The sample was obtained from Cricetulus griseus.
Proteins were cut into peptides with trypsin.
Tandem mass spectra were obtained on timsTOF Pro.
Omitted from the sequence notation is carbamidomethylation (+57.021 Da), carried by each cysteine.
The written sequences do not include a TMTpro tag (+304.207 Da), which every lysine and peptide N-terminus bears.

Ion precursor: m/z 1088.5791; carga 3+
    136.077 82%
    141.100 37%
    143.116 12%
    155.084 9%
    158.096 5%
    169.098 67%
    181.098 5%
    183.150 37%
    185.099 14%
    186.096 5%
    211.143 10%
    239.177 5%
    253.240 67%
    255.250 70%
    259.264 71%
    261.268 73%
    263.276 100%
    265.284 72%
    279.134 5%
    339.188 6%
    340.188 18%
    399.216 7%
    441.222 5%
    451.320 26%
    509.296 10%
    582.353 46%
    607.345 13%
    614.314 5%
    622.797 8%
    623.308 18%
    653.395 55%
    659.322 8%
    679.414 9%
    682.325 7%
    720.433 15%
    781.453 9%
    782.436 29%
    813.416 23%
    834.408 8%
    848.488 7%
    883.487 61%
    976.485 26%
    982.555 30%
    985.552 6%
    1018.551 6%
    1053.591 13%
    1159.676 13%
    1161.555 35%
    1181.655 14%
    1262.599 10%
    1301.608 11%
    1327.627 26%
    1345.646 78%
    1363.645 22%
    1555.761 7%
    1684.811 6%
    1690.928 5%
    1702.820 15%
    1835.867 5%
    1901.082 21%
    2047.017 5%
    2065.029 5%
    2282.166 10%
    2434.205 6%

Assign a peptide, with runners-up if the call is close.
VYMDYNATTPLEPAVIQAVTEAMK (confidence 99%)

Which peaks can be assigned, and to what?
immonium Y: 136.077
internal PA: 169.098
internal PL-CO: 183.150
internal PL: 211.143
internal PLE: 340.188
y1: 451.320
y2: 582.353
internal PLEPAV: 607.345
y3: 653.395
y12^2: 781.453
y4: 782.436
b4: 813.416
y5: 883.487
b5: 976.485
y6: 982.555
y7: 1053.591
b7: 1161.555
y8: 1181.655
b8: 1262.599
b9-H2O: 1345.646
b9: 1363.645
b11-H2O: 1555.761
b12-H2O: 1684.811
y13: 1690.928
b12: 1702.820
y15: 1901.082
b16-H2O: 2065.029
b18: 2282.166

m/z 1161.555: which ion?
Assignment for m/z 1161.555: b7, i.e. the first 7 residues (VYMDYNA), charge 1+.

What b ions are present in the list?
b4, b5, b7, b8, b9, b12 and b18.

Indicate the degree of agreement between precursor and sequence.
From the calculated m/z, 1088.5778, an error of +1.2 ppm follows.

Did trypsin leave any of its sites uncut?
No site was missed.